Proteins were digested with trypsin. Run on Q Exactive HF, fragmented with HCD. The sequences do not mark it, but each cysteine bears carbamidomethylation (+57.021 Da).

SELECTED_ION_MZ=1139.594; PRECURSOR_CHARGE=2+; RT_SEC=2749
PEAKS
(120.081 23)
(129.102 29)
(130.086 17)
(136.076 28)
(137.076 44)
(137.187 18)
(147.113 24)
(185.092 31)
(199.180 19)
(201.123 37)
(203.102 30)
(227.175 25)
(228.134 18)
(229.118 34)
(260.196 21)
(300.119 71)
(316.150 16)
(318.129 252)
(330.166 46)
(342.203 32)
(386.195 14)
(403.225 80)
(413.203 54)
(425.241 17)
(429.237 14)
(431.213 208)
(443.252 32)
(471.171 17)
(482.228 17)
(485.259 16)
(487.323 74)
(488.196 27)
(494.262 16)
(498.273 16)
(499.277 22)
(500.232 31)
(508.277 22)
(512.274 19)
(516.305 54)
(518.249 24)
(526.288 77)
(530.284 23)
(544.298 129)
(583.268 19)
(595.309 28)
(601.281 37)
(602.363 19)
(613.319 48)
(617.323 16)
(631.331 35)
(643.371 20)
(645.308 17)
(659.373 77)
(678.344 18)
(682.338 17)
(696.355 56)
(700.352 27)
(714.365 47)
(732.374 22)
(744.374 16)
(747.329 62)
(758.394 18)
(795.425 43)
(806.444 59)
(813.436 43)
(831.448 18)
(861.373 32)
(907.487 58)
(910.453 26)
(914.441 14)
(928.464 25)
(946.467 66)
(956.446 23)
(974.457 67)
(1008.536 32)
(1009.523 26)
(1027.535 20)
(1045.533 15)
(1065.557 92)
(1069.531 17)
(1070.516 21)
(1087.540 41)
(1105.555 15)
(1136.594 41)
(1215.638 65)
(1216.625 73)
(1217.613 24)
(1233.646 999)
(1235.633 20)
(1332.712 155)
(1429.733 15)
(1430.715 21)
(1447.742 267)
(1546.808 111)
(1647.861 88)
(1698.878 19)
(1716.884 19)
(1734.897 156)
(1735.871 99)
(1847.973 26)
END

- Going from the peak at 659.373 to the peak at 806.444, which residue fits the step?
  Gap: 147.071 | Match: phenylalanine (F) | Residue mass: 147.068

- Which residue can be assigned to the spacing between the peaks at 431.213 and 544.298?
  The peaks are 113.085 apart, matching leucine or isoleucine (L/I) with residue mass 113.084.

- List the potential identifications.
  TTDLLSTVDVPAGTTFGDNLLK [99%]

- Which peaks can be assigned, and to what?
  1233.646 is y12 | 1447.742 is y14 | 318.129 is b3 | 431.213 is b4 | 1734.897 is y17 | 1332.712 is y13 | 544.298 is b5 | 1546.808 is y15 | 1065.557 is y10 | 1647.861 is y16 | 526.288 is b5-18 | 659.373 is y6 | 487.323 is y4 | 1216.625 is y12-17 | 300.119 is b3-18 | 946.467 is b9 | 1215.638 is y12-18 | 806.444 is y7 | 907.487 is y8 | 413.203 is b4-18 | 516.305 is a5 | 613.319 is b6-18 | 714.365 is b7-18 | 330.166 is int. TDL | 813.436 is b8-18 | 1136.594 is y11 | 201.123 is int. LS | 631.331 is b6 | 229.118 is int. DL | 1008.536 is y9 | 342.203 is int. DLL | 443.252 is int. TDLL | 185.092 is b2-18 | 203.102 is b2 | 129.102 is y1-18 | 1847.973 is y18 | 928.464 is b9-18 | 227.175 is int. LL | 147.113 is y1 | 120.081 is immonium F | 732.374 is b7 | 1430.715 is y14-17 | 260.196 is y2 | 1027.535 is b10-18 | 1716.884 is y17-18 | 199.180 is int. LL-28 | 228.134 is int. NL | 831.448 is b8 | 130.086 is y1-17 | 617.323 is y12^2 | 316.150 is int. TVD | 1429.733 is y14-18 | 1045.533 is b10 | 429.237 is int. DLLS

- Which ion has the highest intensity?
  m/z 1233.646 corresponds to y12, i.e. the last 12 residues (PAGTTFGDNLLK), charge 1+.

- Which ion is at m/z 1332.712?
  m/z 1332.712: y13, the last 13 residues (VPAGTTFGDNLLK), charge 1+.

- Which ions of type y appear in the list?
  y1, y2, y4, y6, y7, y8, y9, y10, y11, y12, y13, y14, y15, y16, y17 and y18.

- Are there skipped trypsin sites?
  No site was missed.